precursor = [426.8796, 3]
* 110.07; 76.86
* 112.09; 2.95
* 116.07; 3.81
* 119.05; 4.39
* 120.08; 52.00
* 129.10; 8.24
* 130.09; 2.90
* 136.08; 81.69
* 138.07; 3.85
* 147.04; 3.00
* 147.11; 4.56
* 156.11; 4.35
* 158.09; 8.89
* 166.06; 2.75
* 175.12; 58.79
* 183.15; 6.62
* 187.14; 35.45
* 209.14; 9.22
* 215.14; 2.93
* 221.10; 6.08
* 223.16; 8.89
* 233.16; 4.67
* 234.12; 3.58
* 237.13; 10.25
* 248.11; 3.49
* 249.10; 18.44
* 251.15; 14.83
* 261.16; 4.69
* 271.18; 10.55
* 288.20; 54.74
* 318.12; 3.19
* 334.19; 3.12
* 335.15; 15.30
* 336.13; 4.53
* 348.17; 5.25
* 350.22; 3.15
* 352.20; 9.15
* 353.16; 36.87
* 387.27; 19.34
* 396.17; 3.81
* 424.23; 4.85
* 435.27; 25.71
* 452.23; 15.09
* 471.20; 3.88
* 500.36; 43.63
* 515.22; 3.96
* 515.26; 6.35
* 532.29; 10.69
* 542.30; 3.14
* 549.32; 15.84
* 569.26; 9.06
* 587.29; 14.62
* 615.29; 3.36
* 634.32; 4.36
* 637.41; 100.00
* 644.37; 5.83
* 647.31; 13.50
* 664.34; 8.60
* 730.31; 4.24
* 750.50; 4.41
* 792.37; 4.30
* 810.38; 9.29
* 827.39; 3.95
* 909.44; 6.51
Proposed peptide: SQHVYDNFLR, high, 99%
Formula: C57H83N17O17; Calculated mass: 1277.6153 Da; Precursor error: +1.3 ppm; Cleavages seen: 7 of 9; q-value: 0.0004; Observed mass: 1277.617 Da
Assigned peaks:
136.08,Imm-Y
110.07,Imm-H
175.12,y1
288.20,y2
120.08,Imm-F
353.16,b3
435.27,y3
549.32,y4
335.15,b3-H2O
452.23,b4
587.29,y9-H2O²⁺
647.31,y5-NH3
532.29,y4-NH3
271.18,y2-NH3
237.13,int. HV
810.38,y6-NH3
209.14,int. HV-CO
158.09,y1-NH3
664.34,y5
909.44,y7-NH3
424.23,a4
730.31,b6
615.29,b5
112.09,Imm-R-NH3

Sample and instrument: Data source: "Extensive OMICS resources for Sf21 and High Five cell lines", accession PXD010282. The study's record names Spodoptera frugiperda and Trichoplusia ni. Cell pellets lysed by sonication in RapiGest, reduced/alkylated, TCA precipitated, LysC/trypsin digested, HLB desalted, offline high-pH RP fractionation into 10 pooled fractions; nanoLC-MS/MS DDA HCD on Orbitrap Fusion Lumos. The sample: strain: Sf21; material: cells; extract: tryptic peptides, high pH reversed-phase prefractionated; method: MaxQuant Andromeda peak list, HCD FTMS. The peptides result from digestion with trypsin. Note that fragments of known charge are reported as if singly charged.